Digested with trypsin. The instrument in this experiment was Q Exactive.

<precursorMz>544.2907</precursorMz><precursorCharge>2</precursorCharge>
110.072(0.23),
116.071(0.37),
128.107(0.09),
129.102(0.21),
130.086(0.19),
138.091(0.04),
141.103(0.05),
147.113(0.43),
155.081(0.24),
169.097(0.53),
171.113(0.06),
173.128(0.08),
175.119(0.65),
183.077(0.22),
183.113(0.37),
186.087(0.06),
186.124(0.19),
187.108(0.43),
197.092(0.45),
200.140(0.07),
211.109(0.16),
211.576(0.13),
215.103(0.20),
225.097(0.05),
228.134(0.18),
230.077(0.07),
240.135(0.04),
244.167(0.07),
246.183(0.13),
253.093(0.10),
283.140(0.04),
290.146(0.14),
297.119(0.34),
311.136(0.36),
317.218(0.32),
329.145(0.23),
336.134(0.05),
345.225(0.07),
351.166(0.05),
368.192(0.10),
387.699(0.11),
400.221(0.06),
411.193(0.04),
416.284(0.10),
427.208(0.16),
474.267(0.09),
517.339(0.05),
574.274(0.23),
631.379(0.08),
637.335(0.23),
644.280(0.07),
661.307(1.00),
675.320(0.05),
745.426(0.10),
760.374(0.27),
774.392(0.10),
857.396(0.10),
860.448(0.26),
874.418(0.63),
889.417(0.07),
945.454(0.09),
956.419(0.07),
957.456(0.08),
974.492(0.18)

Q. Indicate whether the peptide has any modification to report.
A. No, none to report.

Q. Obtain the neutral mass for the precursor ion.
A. Take the m/z, subtract 1.00728, multiply what remains by 2, and you get 1086.567 Da.

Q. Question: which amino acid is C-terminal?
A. That is lysine (K).

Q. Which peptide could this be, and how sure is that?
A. LNDNNTVAVK (high)

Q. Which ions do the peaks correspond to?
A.
147.113 y1
317.218 y3
860.448 y8
129.102 y1-H2O
130.086 y1-NH3
228.134 b2
974.492 y9
211.109 b2-NH3
246.183 y2
745.426 y7
416.284 y4
631.379 y6
957.456 y9-NH3
200.140 a2
517.339 y5

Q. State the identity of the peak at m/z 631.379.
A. That's y6 at m/z 631.379, in other words the last 6 residues (NTVAVK), charge 1+.

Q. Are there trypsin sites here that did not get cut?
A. Missed sites: 0.

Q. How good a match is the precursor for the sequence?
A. Expected m/z 544.2907; deviation -0.1 ppm.

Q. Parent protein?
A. Large ribosomal subunit protein uL6 (rplF, P46898), residues 19 to 28.